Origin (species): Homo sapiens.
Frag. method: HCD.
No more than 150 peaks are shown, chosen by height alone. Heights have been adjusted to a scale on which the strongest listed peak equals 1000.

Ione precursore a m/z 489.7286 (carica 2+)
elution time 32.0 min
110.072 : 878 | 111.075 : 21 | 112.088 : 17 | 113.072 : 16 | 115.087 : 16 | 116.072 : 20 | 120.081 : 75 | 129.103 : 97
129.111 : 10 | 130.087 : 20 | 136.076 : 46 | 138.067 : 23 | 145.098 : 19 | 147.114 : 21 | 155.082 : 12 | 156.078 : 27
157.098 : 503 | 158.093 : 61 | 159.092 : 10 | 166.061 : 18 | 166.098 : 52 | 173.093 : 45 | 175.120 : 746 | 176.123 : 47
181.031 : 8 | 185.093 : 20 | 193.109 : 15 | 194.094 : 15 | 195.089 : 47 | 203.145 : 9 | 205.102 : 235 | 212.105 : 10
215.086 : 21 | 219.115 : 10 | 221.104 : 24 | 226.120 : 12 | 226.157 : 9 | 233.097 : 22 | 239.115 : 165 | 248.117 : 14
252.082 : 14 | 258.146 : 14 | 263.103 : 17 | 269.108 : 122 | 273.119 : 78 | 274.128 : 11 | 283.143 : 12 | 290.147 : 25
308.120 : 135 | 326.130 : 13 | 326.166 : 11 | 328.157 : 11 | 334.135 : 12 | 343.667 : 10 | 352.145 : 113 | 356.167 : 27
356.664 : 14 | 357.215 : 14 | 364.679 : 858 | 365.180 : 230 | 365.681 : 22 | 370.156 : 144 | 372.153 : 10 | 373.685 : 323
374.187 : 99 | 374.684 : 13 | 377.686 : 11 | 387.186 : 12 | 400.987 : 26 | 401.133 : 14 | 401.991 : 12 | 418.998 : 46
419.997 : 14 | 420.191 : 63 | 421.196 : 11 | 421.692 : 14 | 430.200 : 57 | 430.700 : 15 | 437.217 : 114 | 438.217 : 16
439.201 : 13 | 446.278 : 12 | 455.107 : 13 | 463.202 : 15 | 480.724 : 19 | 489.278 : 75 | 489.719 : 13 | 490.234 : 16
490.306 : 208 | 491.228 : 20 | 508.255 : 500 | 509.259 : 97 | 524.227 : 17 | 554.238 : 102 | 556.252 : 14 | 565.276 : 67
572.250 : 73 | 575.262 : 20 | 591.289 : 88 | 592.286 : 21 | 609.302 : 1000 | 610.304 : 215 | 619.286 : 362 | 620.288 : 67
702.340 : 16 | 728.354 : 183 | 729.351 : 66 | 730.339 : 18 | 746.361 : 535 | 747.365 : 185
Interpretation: TMHTAFDR [secure]
Formula: C41H63N13O13S | Mass error: +3.8 ppm | Explained intensity: 74% | Cleavages seen: 7 of 7 | From protein: WD repeat and FYVE domain-containing protein 3 (WDFY3, Q8IZQ1) | Location: 3397-3404 | Precursor neutral mass: 977.443 Da
Matched peaks: y5 609.302, imm(H) 110.072, y6-H2O 2+ 364.679, y1 175.120, y6 746.361, y4 508.255, y6 2+ 373.685, a2 205.102, y6-H2O 2+ isotope 365.180, y5 isotope 610.304, y6 isotope 747.365, y6-H2O 728.354, internal-HT 239.115, b3 370.156, internal-MH 269.108, y3 437.217, b3-H2O 352.145, y6 2+ isotope 374.187, y4 isotope 509.259, y5-H2O 591.289, y2-NH3 273.119, imm(F) 120.081, y6-H2O isotope 729.351, y3-NH3 420.191, y1-NH3 158.093, y7-H2O 2+ 430.200, y1 isotope 176.123, internal-TA 173.093, y2 290.147, internal-HT-H2O 221.104, b2 233.097, y6-H2O 2+ 2nd isotope 365.681, y5-H2O isotope 592.286, b2-H2O 215.086, imm(H) isotope 111.075, parent-H2O 2+ 480.724, internal-TA-CO 145.098, internal-FD 263.103, imm(R-NH3) 112.088, b5-H2O 524.227, y3 isotope 438.217, y7-H2O 2+ isotope 430.700, y7 2+ 439.201, internal-TA-H2O 155.082, y3-NH3 isotope 421.196, internal-AF 219.115